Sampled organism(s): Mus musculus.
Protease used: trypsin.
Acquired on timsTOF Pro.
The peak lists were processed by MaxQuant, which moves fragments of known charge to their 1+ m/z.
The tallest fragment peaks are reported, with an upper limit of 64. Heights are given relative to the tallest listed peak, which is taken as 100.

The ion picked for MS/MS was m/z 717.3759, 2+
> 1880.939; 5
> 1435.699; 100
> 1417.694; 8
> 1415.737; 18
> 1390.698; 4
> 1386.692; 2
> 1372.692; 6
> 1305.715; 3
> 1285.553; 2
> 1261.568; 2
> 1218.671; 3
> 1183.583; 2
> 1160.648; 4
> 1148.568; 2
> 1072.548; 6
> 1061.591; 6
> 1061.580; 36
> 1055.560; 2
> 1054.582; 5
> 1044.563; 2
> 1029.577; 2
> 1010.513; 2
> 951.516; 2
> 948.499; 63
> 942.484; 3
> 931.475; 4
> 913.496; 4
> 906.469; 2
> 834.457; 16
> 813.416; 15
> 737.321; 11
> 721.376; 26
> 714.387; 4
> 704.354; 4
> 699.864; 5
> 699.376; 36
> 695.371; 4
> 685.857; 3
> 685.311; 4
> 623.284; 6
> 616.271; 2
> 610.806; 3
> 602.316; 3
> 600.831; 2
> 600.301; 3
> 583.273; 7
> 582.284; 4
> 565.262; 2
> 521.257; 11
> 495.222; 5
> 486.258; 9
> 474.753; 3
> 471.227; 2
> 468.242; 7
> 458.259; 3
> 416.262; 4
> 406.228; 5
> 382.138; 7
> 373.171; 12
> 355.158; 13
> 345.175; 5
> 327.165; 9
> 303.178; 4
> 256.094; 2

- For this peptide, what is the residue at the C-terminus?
  Lysine (K)

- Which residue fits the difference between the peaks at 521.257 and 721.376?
  Delta = 200.119; match: lysine (K) with lactylation (residue mass 200.116).

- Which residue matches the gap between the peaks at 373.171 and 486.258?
  The two peaks differ by 113.087; this matches leucine or isoleucine (L/I), residue mass 113.084.

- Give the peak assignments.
  y(4): 406.228
y(5) +D: 521.257
y(6) +K[Lactyl]: 721.376
y(7) +L: 834.457
y(8) +N: 948.499
y(8)++: 474.753
y(9) +I: 1061.580
y(10) +V: 1160.648
b(4): 373.171
b(5) +I: 486.258
b(6) +N: 600.301
b(8) +LK[Lactyl]: 913.496
y(6)-NH3: 704.354
y(8)-NH3: 931.475
y(9)-NH3: 1044.563
y(11)-NH3++: 600.831
b(3)-H2O: 256.094
b(4)-H2O: 355.158
b(5)-H2O: 468.242
b(6)-H2O: 582.284
b(6)-NH3: 583.273
b(7)-H2O: 695.371
b(9)-H2O: 1010.513
b(11)-NH3: 1183.583
a(4): 345.175
a(5): 458.259

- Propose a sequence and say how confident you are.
  ESGVINLK[Lactyl]DATSK
How sure: highly likely

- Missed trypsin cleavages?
  Zero missed sites.

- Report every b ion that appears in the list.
  b4, b5, b6 and b8.

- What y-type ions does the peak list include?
  y4, y5, y6, y7, y8, y9 and y10.

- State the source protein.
  ATP synthase F(1) complex catalytic subunit beta, mitochondrial (Atp5f1b, P56480), residues 252 to 264.